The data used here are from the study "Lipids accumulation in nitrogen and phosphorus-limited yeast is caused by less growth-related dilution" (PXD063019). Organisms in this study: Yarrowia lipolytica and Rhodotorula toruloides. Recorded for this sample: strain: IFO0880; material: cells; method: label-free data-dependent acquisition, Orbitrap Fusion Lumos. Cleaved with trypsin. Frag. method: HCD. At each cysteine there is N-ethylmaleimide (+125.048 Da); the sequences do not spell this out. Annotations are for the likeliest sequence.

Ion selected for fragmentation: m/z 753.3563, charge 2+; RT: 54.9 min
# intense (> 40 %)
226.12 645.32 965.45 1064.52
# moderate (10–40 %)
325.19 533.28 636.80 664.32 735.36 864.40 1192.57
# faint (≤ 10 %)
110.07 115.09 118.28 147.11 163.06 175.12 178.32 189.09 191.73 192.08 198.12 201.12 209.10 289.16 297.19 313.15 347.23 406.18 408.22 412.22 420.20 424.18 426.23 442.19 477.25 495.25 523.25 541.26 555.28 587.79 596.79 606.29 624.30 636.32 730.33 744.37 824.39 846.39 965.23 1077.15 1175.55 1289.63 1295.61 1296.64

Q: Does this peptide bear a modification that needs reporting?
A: No reportable modification.

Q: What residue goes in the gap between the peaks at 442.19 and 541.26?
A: A residue mass of 99.07, that of valine (V), matches the observed gap of 99.07.

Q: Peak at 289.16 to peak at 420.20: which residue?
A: gap=131.04; residue=methionine (M); residue mass=131.04

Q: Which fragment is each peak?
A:
175.12	y(1) +R
289.16	y(2) +N
420.20	y(3) +M
533.28	y(4) +L
664.32	y(5) +M
735.36	y(6) +A
864.40	y(7) +E
965.45	y(8) +T
1064.52	y(9) +V
1192.57	y(10) +Q
596.79	y(10)^2
1289.63	y(11) +P
645.32	y(11)^2
442.19	b(4)
541.26	b(5) +V
846.39	y(7)-H2O
1175.55	y(10)-NH3
587.79	y(10)-H2O^2
636.32	y(11)-H2O^2
636.80	y(11)-NH3^2
424.18	b(4)-H2O
523.25	b(5)-H2O
624.30	b(6)-H2O
189.09	a(2)
198.12	int. PQ-CO
201.12	int. VT
226.12	int. PQ
313.15	int. SPQ
325.19	int. PQV
412.22	int. SPQV
426.23	int. PQVT

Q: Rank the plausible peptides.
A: ESPQVTEAMLMNR (0.99)